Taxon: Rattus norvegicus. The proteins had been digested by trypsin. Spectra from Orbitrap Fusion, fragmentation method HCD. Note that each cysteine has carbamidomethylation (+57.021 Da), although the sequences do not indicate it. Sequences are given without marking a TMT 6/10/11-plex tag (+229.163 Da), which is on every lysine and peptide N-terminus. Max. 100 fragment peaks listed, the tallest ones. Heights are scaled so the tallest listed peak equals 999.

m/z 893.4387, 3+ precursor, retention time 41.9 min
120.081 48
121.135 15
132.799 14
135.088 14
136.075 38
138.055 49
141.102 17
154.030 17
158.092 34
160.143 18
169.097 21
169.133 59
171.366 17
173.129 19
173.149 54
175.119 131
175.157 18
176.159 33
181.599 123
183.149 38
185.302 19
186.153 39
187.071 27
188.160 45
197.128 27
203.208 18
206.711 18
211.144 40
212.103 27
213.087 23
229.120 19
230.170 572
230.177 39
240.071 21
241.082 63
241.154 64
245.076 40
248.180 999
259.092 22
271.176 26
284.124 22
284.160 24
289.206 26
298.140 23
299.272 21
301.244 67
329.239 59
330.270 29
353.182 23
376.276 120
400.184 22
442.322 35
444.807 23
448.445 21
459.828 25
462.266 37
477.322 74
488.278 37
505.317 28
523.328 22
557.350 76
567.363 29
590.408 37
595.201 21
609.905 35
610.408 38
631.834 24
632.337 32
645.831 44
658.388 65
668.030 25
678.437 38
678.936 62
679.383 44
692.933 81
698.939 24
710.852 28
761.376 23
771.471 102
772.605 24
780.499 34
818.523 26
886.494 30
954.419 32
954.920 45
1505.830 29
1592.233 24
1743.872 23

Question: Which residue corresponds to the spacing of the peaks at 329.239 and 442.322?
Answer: Gap 113.083: leucine or isoleucine (L/I), residue mass 113.084.

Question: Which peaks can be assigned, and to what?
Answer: imm. F (120.081); y1-NH3 (158.092); y1 (175.119); tag ion (230.170); y2-NH3 (271.176); a1 (301.244); b1 (329.239); b2 (442.322); y4 (462.266); b6(2+) (488.278); b3 (557.350); b9(2+) (645.831); y6 (658.388); y7 (771.471); y8 (886.494); b14(2+) (954.419); b14(2+) iso1 (954.920)

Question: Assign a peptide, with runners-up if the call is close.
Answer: VIDRFDEGEEEEDDLPVSSIR
How sure: 99%